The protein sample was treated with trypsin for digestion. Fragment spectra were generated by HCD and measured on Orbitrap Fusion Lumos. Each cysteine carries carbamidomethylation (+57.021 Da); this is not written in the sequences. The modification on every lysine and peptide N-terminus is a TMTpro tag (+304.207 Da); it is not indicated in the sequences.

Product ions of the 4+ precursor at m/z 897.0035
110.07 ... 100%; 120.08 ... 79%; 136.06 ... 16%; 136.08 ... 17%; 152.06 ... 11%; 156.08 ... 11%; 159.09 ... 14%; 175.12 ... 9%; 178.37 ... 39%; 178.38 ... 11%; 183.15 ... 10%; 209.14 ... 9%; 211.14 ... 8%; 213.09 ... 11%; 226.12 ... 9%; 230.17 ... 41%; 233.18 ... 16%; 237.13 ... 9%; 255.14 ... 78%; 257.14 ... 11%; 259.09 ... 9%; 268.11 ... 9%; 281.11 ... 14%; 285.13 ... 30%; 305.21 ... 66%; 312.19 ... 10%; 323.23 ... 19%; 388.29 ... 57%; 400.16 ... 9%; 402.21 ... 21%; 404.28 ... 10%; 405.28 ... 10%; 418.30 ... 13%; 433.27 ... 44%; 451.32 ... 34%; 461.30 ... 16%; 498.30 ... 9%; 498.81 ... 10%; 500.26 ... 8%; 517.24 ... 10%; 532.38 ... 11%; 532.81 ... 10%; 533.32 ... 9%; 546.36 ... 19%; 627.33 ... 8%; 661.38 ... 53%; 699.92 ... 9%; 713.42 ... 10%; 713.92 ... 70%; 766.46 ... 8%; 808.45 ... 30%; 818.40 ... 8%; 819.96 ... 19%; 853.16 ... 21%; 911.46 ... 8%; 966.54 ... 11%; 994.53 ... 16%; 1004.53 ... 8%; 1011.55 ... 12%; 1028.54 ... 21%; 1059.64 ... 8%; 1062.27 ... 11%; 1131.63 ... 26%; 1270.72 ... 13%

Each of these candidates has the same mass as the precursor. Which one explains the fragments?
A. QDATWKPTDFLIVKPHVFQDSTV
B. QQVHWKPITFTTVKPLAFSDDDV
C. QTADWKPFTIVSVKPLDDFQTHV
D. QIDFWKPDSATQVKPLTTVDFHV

D
Count the b and y ions that match: 1 for A, 1 for B, 2 for C and 13 for D.

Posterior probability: 99%
Ion assignments: 110.07 = Imm-H, 120.08 = Imm-F, 159.09 = Imm-W, 183.15 = int PL-CO, 211.14 = int PL, 213.09 = int PD, 237.13 = y(2)-H2O, 255.14 = y(2), 257.14 = int FH-CO, 285.13 = int FH, 305.21 = whole tag, 312.19 = int PLT, 400.16 = int DFH, 402.21 = y(3), 405.28 = a(1), 433.27 = b(1), 517.24 = y(4), 532.38 = int VK, 546.36 = b(2), 627.33 = int PLTTVD, 661.38 = b(3), 713.92 = b(6)++, 766.46 = int FWK, 808.45 = b(4), 818.40 = y(7), 819.96 = b(8)++, 853.16 = b(14)+++, 966.54 = a(5), 994.53 = b(5), 1004.53 = b(12)-H2O++, 1028.54 = y(9), 1270.72 = b(14)-NH3++